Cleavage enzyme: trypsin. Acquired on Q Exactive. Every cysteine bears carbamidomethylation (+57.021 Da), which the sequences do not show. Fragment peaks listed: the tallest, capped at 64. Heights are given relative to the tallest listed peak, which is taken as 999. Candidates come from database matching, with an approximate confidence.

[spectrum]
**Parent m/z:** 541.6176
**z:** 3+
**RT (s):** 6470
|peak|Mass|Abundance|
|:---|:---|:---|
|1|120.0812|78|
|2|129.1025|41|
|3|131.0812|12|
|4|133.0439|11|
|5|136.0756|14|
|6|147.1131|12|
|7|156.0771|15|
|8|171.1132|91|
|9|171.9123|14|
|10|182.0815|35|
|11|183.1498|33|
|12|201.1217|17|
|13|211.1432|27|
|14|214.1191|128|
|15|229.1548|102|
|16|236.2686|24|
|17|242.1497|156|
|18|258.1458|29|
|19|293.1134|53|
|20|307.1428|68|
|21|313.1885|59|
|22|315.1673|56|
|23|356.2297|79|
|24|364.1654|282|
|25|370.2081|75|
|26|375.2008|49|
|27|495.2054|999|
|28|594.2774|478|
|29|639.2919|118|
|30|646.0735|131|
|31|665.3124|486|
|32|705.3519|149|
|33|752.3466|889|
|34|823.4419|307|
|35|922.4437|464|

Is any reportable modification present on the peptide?
No modification to report.

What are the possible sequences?
AVFGLGGVGLSAVMGCK
ID confidence: almost certain
Other contenders: none in contention

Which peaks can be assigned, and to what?
m/z 120.0812: imm. F
m/z 129.1025: y1-H2O
m/z 133.0439: imm. C(cam)
m/z 147.1131: y1
m/z 171.1132: b2
m/z 201.1217: internal LS
m/z 214.1191: internal GGV
m/z 258.1458: internal GLS
m/z 307.1428: y2
m/z 364.1654: y3
m/z 375.2008: b4
m/z 495.2054: y4
m/z 594.2774: y5
m/z 665.3124: y6
m/z 752.3466: y7
m/z 922.4437: y9

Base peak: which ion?
m/z: 495.2054 | Ion: y4 | Description: the last 4 residues (MGCK), charge 1+